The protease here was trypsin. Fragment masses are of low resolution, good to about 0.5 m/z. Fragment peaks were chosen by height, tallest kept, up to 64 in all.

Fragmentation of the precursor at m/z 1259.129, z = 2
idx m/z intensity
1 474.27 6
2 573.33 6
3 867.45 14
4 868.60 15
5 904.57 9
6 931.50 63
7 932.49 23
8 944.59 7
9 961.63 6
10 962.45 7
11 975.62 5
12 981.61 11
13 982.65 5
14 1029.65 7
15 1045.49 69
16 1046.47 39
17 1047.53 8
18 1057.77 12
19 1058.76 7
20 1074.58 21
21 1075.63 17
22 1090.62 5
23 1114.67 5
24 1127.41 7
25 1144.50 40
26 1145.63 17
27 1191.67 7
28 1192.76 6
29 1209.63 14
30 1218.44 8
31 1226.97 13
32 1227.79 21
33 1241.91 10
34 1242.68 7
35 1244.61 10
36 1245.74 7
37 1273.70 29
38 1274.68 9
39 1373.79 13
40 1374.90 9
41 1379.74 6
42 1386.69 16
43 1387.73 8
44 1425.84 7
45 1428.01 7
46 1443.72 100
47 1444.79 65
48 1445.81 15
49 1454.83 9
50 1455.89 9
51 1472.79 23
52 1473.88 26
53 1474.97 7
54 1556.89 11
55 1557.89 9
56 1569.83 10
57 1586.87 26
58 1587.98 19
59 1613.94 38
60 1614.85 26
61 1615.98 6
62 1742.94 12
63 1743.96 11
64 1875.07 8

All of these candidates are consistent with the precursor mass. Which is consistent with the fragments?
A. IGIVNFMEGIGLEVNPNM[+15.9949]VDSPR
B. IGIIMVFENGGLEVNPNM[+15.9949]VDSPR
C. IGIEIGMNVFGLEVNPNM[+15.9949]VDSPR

Option A, IGIVNFMEGIGLEVNPNM[+15.9949]VDSPR.

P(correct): 99%
Peaks accounted for:
- y4, 474.27
- y5, 573.33
- y8, 931.50
- y9, 1045.49
- y10, 1144.50
- y11, 1273.70
- y12, 1386.69
- y13, 1443.72
- y14, 1556.89
- y15, 1613.94
- y16, 1742.94
- b8, 904.57
- b9, 961.63
- b10, 1074.58
- b12, 1244.61
- b13, 1373.79
- b14, 1472.79
- b15, 1586.87
- y13-18, 1425.84
- b9-17, 944.59
- b11-17, 1114.67
- b14-18, 1454.83
- b15-17, 1569.83
- y8 iso1, 932.49
- y9 iso1, 1046.47
- b10 iso1, 1075.63
- y10 iso1, 1145.63
- b12 iso1, 1245.74
- y11 iso1, 1274.68
- b13 iso1, 1374.90
- y12 iso1, 1387.73
- y13 iso1, 1444.79
- b14 iso1, 1473.88
- y14 iso1, 1557.89
- b15 iso1, 1587.98
- y15 iso1, 1614.85
- y16 iso1, 1743.96